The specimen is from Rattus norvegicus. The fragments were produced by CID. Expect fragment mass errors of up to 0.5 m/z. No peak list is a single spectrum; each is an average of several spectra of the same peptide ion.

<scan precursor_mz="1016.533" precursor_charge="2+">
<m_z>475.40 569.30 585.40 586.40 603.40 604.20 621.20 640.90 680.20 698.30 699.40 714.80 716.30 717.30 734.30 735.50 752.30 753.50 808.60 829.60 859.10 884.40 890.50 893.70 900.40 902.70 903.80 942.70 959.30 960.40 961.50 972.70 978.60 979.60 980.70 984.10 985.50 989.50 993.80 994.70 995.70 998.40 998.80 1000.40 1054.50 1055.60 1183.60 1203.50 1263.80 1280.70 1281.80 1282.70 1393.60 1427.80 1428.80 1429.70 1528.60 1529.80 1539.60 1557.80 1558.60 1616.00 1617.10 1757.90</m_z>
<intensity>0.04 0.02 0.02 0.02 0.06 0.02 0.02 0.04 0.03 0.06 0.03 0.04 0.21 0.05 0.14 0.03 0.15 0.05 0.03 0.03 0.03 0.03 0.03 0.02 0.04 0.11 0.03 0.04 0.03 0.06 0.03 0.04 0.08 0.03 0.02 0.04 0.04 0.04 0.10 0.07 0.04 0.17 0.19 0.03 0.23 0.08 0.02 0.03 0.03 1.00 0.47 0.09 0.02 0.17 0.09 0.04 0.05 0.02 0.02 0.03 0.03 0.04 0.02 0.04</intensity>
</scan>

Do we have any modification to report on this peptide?
None to report.

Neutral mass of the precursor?
Computed: 2031.051 Da. Method: (m/z − 1.00728) × 2.

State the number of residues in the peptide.
Number of residues: 18.

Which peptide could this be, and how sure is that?
1. DISTSTFPEPQLLQSIQK | 99%

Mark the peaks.
475.40 → y4
585.40 → y5-H2O
586.40 → y5-NH3
603.40 → y5
640.90 → y11^2
716.30 → y6
717.30 → y6+i
734.30 → b7-H2O
752.30 → b7
808.60 → y14^2
829.60 → y7
859.10 → y15^2
902.70 → y16^2
960.40 → b9-H2O
961.50 → b9-H2O+i
978.60 → b9
979.60 → b9+i
1054.50 → y9
1055.60 → y9+i
1183.60 → y10
1203.50 → b11
1263.80 → y11-NH3
1280.70 → y11
1281.80 → y11+i
1427.80 → y12
1428.80 → y12+i
1557.80 → b14
1616.00 → y14
1617.10 → y14+i
1757.90 → b16

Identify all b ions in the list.
b7, b9, b11, b14 and b16.

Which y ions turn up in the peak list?
y4, y5, y6, y7, y9, y10, y11, y12, y14, y15 and y16.

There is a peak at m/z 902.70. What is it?
m/z 902.70 is due to y16^2, that is, the last 16 residues (STSTFPEPQLLQSIQK), charge 2+.